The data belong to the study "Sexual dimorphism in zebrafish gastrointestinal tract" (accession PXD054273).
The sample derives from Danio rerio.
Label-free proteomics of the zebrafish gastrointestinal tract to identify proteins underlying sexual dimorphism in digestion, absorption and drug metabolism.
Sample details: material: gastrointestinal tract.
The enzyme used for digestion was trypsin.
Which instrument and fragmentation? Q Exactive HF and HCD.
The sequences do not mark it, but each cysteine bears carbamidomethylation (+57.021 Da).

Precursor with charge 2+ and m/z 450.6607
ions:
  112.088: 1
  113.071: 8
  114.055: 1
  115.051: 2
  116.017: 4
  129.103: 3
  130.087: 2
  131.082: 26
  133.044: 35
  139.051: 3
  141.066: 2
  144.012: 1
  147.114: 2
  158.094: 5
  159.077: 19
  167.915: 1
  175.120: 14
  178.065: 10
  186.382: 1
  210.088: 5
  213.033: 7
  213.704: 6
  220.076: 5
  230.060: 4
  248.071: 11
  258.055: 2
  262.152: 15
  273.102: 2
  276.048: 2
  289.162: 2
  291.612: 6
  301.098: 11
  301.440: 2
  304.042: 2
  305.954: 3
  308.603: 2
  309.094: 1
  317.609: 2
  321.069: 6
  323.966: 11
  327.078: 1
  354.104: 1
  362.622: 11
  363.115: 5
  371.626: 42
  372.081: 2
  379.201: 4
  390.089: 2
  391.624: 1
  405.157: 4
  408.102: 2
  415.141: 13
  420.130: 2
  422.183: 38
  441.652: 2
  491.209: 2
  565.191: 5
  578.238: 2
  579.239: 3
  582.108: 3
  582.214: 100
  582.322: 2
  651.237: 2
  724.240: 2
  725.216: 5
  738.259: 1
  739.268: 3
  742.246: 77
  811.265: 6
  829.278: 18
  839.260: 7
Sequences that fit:
* ASCCCSR 0.99
Elemental formula: C30H53N13O13S3 | Calculated monoisotopic mass: 899.3048 Da | Error: +2.3 ppm | Matched intensity: 80% | Backbone bonds with an ion: 6 of 6 | Protein match: Fibrillin-1 (fbn1, A0AC58HW06) | Location: 1601-1607 | Precursor neutral mass: 899.307 Da
Peaks accounted for: y4 = 582.214; y5 = 742.246; y5^2 = 371.626; y3 = 422.183; imm C(cam) = 133.044; a2 = 131.082; b2 = 159.077; y6 = 829.278; y2 = 262.152; y1 = 175.120; y6^2 = 415.141; b3-H2O = 301.098; internal SC = 248.071; y5-H2O^2 = 362.622; y6-H2O = 811.265; internal CC = 321.069; y4^2 = 291.612; y4-NH3 = 565.191; y1-NH3 = 158.094; y5-NH3 = 725.216; y5-NH3^2 = 363.115; internal SC-CO = 220.076; internal SC-H2O = 230.060; y3-NH3 = 405.157; internal SCC = 408.102; y5-H2O = 724.240; b2-H2O = 141.066; p-H2O^2 = 441.652; internal SCC-H2O = 390.089; imm R-NH3 = 112.088